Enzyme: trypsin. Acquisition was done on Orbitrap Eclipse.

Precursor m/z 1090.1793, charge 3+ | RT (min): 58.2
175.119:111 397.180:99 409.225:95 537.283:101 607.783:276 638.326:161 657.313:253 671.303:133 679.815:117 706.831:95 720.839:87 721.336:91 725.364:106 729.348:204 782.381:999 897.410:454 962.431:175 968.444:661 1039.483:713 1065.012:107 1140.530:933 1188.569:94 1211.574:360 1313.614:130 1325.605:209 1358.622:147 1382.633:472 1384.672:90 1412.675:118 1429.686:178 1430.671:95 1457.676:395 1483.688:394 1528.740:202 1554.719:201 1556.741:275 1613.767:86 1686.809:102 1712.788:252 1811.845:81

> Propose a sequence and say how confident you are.
GSPSSNFERPNNAVVGTATGNATAADGSTGASFR, 99%

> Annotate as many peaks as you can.
mz,ion
175.119,y1
409.225,y3
537.283,y5
638.326,y6
725.364,y7
782.381,y8
897.410,y9
968.444,y10
1039.483,y11
1140.530,y12
1211.574,y13
1325.605,y14
1382.633,y15
1483.688,y16
1554.719,y17
1712.788,y19
1811.845,y20
962.431,b9
1358.622,b13
679.815,b13^2
1457.676,b14
729.348,b14^2
1556.741,b15
1613.767,b16
1065.012,b22^2
1430.671,b31^2
671.303,b13-NH3^2
720.839,b14-NH3^2
1429.686,a14
721.336,b14-NH3^2 isotope

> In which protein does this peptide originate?
Uncharacterized protein (TGME49_270060, S8F1C7), residues 390 to 423.

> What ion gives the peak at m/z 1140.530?
m/z 1140.530 represents y12, namely the last 12 residues (TAADGSTGASFR), charge 1+.

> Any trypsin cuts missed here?
Count: 0.